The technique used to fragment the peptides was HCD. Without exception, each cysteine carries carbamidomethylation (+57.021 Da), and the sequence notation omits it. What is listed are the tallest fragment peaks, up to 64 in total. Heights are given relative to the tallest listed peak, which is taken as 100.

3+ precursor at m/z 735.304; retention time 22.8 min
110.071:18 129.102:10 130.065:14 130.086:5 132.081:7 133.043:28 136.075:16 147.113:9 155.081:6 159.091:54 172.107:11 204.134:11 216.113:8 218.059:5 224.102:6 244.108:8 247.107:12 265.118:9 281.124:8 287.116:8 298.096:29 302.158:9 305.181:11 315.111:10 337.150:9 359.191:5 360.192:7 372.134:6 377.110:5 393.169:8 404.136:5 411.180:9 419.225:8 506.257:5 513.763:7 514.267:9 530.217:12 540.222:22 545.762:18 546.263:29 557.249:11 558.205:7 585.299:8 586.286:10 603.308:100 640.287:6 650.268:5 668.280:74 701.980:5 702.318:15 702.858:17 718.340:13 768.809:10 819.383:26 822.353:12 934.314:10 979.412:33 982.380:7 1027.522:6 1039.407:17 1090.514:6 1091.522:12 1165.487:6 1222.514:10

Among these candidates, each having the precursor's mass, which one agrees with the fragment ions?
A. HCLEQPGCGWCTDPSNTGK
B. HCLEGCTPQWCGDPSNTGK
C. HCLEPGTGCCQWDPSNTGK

A fits best. Matched fragment ions of the b and y series: 20 for A, 11 for B and 11 for C.

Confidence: 99%
Fragment matches: imm H = 110.071, y1-H2O = 129.102, y1-NH3 = 130.086, imm C(cam) = 133.043, y1 = 147.113, int. PG = 155.081, imm W = 159.091, y2 = 204.134, int. GW-CO = 216.113, int. GC = 218.059, int. GW = 244.108, b2 = 298.096, y6(2+) = 302.158, y3 = 305.181, int. PGC = 315.111, int. PGCG = 372.134, int. CTD = 377.110, b3-H2O = 393.169, int. CGW = 404.136, b3 = 411.180, y4 = 419.225, y5 = 506.257, b4 = 540.222, y6-H2O = 585.299, y6-NH3 = 586.286, y6 = 603.308, a5 = 640.287, b5-H2O = 650.268, b5 = 668.280, y7 = 718.340, y14(2+) = 768.809, y8 = 819.383, b7 = 822.353, y9 = 979.412, b8 = 982.380, b9 = 1039.407, y10 = 1165.487, y11 = 1222.514